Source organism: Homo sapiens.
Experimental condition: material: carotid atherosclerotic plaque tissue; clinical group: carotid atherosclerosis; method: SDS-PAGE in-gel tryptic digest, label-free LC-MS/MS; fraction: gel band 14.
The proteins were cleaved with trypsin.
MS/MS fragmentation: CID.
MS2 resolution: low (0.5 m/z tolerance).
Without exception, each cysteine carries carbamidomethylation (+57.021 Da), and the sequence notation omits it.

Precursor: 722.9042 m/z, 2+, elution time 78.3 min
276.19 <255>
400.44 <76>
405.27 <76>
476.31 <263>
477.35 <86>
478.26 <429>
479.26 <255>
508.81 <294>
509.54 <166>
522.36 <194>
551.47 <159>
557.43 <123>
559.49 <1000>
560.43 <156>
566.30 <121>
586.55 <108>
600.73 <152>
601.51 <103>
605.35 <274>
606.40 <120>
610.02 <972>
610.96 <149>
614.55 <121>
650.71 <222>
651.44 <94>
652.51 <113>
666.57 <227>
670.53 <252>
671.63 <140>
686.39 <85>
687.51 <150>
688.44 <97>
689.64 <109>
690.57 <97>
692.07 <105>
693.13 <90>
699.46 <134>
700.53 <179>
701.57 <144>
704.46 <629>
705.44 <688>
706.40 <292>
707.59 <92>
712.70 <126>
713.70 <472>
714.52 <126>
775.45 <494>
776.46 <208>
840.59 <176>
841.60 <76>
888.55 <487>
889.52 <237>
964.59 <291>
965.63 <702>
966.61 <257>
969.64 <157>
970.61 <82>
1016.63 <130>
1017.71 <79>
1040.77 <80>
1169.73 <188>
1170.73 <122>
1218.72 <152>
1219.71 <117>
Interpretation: LLSDKLK[+42.0106]EAETR [90%]
Theoretical neutral mass: 1443.7933 Da | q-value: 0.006 | Protein match: Tropomyosin alpha-4 chain (TPM4, P67936) | Residues: 191-202 | Protein's organism: Homo sapiens
Annotation: 276.19: y2+ | 405.27: y3+ | 476.31: y4+ | 605.35: y5+ | 775.45: y6+ | 888.55: y7+ | 1016.63: y8+ | 508.81: y8++ | 1218.72: y10+ | 610.02: y10++ | 666.57: y11++ | 557.43: b5+ | 670.53: b6+ | 840.59: b7+ | 969.64: b8+ | 1040.77: b9+ | 1169.73: b10+ | 652.51: b6-H2O+ | 713.70: precursor-H2O++ | 477.35: y4+ 13C | 606.40: y5+ 13C | 671.63: b6+ 13C | 776.46: y6+ 13C | 841.60: b7+ 13C | 889.52: y7+ 13C | 970.61: b8+ 13C | 1017.71: y8+ 13C | 1170.73: b10+ 13C | 1219.71: y10+ 13C